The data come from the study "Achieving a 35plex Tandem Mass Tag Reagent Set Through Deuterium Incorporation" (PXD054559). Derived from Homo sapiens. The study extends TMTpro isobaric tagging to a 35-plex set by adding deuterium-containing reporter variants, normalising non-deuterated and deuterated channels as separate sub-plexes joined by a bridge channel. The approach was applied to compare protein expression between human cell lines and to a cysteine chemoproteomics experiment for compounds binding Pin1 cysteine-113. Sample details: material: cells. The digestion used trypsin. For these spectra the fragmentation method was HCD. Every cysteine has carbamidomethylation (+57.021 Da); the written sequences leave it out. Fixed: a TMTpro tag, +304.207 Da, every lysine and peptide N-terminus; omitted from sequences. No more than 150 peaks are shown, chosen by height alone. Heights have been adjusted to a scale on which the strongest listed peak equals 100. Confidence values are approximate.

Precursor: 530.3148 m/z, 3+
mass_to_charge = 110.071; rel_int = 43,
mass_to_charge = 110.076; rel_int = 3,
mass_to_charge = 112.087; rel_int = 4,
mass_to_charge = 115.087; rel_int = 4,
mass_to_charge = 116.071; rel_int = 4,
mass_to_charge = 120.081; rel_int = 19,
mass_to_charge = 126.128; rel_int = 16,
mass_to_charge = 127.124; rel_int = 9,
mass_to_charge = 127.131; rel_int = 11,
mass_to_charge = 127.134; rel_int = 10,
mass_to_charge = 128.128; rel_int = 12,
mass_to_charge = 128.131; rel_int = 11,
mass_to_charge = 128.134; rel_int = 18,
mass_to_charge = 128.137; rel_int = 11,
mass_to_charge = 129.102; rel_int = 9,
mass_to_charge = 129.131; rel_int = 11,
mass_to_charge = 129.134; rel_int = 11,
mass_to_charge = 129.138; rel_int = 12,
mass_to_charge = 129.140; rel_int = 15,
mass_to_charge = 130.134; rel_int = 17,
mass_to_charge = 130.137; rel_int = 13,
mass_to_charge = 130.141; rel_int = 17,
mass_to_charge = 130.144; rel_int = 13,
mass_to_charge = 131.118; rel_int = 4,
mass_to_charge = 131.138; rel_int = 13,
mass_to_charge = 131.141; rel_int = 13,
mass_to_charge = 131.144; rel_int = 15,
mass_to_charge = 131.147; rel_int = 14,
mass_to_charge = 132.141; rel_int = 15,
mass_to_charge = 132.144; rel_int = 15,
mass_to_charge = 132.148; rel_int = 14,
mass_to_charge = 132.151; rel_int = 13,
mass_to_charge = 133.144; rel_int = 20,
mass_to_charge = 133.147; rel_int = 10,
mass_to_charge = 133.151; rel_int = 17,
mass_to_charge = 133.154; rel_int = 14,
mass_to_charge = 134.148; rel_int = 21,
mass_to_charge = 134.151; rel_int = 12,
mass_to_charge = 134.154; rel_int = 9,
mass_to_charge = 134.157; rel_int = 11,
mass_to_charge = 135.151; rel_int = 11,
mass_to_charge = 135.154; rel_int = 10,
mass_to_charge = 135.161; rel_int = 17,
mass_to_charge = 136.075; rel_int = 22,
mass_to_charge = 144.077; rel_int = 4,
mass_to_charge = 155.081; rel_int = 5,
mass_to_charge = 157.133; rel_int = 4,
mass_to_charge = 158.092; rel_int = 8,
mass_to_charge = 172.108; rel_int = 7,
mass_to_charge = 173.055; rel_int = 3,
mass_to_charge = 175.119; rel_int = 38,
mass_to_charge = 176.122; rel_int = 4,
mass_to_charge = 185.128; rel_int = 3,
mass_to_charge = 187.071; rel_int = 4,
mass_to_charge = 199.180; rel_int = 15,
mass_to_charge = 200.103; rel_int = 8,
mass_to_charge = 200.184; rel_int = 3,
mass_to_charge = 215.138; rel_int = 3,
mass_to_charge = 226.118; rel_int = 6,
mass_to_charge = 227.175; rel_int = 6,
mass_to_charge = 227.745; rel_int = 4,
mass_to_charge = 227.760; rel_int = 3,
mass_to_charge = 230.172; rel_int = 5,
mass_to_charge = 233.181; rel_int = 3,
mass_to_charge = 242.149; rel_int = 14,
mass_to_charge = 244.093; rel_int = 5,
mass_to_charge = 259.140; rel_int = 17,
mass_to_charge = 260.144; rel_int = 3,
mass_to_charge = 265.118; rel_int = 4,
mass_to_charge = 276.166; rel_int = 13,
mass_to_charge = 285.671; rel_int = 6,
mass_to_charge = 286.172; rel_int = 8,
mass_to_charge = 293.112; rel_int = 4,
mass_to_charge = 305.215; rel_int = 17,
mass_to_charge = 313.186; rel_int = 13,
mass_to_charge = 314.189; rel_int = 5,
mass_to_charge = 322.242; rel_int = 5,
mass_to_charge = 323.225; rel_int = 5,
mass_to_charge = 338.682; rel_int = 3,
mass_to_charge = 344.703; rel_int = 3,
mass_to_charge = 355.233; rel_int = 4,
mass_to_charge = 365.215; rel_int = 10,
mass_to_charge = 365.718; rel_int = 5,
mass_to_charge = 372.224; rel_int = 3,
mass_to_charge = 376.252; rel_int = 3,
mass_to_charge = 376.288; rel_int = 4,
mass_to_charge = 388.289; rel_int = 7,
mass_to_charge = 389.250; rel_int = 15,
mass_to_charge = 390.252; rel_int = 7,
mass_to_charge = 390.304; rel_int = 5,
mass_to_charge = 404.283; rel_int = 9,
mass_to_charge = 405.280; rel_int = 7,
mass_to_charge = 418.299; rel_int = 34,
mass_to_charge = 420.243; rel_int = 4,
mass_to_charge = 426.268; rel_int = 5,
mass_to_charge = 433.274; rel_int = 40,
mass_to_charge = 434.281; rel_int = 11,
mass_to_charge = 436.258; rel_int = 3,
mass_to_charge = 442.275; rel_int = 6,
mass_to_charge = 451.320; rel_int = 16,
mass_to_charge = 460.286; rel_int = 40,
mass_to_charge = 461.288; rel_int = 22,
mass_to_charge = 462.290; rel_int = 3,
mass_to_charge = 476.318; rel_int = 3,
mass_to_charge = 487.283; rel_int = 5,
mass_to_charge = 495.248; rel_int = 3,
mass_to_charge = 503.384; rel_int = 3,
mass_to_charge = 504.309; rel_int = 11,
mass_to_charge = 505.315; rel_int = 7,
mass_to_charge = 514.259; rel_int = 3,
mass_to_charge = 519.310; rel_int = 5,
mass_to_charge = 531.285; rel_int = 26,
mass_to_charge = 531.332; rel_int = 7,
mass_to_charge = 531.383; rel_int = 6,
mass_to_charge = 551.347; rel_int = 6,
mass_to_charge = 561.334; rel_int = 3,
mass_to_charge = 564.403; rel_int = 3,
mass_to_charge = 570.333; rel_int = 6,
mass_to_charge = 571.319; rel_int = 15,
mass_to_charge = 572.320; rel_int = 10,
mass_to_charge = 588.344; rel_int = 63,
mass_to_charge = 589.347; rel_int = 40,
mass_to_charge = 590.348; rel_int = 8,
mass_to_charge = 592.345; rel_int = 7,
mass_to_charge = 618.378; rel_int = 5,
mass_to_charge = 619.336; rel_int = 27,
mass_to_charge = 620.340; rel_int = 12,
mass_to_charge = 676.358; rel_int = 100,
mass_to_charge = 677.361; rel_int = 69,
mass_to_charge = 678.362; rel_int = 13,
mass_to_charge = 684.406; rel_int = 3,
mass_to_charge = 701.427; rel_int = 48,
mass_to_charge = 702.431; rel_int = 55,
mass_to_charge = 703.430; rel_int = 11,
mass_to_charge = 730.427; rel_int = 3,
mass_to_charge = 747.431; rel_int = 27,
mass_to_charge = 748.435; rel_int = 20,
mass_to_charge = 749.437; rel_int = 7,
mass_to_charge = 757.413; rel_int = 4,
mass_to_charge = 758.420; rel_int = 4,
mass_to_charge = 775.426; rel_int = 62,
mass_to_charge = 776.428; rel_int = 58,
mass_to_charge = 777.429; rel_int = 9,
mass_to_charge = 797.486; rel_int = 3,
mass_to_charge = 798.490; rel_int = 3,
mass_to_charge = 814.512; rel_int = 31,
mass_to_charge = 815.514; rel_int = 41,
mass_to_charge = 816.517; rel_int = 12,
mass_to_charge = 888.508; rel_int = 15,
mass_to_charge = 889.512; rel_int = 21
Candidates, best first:
- QADGVLLQAITR (high, 99%)
Formula: C63[13C]7H122N18[15N]2O21
Backbone bonds with an ion: 11 of 11
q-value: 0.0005
Organism: Homo sapiens
Precursor neutral mass: 1587.923 Da
Order not fixed by the main ion series: none
Peaks accounted for: Imm-R-NH3 = 112.087; reporter ion = 126.128; reporter ion = 127.124; reporter ion = 127.131; reporter ion = 127.134; reporter ion = 128.128; reporter ion = 128.131; reporter ion = 128.134; reporter ion = 128.137; reporter ion = 129.131; reporter ion = 129.134; reporter ion = 129.138; reporter ion = 129.140; reporter ion = 130.134; reporter ion = 130.137; reporter ion = 130.141; reporter ion = 130.144; reporter ion = 131.138; reporter ion = 131.141; reporter ion = 131.144; reporter ion = 131.147; reporter ion = 132.141; reporter ion = 132.144; reporter ion = 132.148; reporter ion = 132.151; reporter ion = 133.144; reporter ion = 133.147; reporter ion = 133.151; reporter ion = 133.154; reporter ion = 134.148; reporter ion = 134.151; reporter ion = 134.154; reporter ion = 134.157; reporter ion = 135.151; reporter ion = 135.154; reporter ion = 135.161; int(AI-CO) = 157.133; y1-NH3 = 158.092; int(QA-CO) = 172.108; int(DG) = 173.055; y1 = 175.119; y1+i = 176.122; int(AI) = 185.128; int(AD) = 187.071; int(LL-CO) = 199.180; int(QA) = 200.103; int(LL-CO)+i = 200.184; int(IT) = 215.138; int(LL) = 227.175; int(LQ) = 242.149; int(ADG) = 244.093; y2-NH3 = 259.140; y2-NH3+i = 260.144; y2 = 276.166; y5-H2O^2 = 285.671; cleaved tag = 305.215; int(LQA) = 313.186; int(LQA)+i = 314.189; int(LLQ) = 355.233; y3-NH3 = 372.224; y3 = 389.250; y3+i = 390.252; a1 = 405.280; int(LLQA) = 426.268; b1 = 433.274; b1+i = 434.281; y4-H2O = 442.275; y4 = 460.286; y4+i = 461.288; y4+2i = 462.290; a2 = 476.318; b2-NH3 = 487.283; b2 = 504.309; b2+i = 505.315; y5-H2O = 570.333; y5-NH3 = 571.319; y5-NH3+i = 572.320; y5 = 588.344; y5+i = 589.347; y5+2i = 590.348; b3 = 619.336; b3+i = 620.340; b4 = 676.358; b4+i = 677.361; b4+2i = 678.362; y6-NH3 = 684.406; y6 = 701.427; a5 = 747.431; a5+i = 748.435; a5+2i = 749.437; b5-H2O = 757.413; b5 = 775.426; b5+i = 776.428; b5+2i = 777.429; y7-NH3 = 797.486; y7 = 814.512; b6 = 888.508